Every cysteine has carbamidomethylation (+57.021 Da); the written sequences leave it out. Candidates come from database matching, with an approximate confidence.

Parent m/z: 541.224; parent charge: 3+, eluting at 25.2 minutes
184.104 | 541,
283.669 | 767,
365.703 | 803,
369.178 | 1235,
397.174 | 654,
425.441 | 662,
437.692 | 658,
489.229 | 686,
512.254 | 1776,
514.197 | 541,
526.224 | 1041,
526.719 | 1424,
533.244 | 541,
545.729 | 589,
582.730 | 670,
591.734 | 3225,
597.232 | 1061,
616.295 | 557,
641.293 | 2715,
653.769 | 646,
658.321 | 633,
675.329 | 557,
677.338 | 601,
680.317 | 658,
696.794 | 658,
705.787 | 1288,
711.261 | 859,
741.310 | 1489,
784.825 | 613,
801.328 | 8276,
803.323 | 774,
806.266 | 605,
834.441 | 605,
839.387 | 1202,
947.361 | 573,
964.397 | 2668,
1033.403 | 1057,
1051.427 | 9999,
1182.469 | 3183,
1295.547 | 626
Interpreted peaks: y4 = 512.254; y5 +E = 641.293; y6 +C = 801.328; y7 +Y = 964.397; y8 +S = 1051.427; y8²⁺ = 526.224; y9 +M = 1182.469; y9²⁺ = 591.734; y10 +L = 1295.547; y11²⁺ +D = 705.787; y12²⁺ +A = 741.310; y7-NH3 = 947.361; y8-H2O = 1033.403; y9-H2O²⁺ = 582.730; y11-H2O²⁺ = 696.794; b8-H2O = 803.323; int S[Dehydrated]ADL = 369.178
First choice: AS[Dehydrated]ADLMSYCEEHAR (confidence 75%) or another sequence or form (confidence 25%)
Observed mass: 1620.650 Da

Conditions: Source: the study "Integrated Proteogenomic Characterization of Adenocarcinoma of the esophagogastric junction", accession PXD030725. The analysed material came from Homo sapiens. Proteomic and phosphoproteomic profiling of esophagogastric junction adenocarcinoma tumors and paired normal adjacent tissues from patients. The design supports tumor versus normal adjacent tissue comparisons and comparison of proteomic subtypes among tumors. Tissue ground under liquid nitrogen, lysed, TCA precipitated, trypsin digested; phosphopeptides enriched by IMAC; nanoElute reversed-phase gradient, timsTOF Pro in PASEF mode. Protease for the digest: trypsin.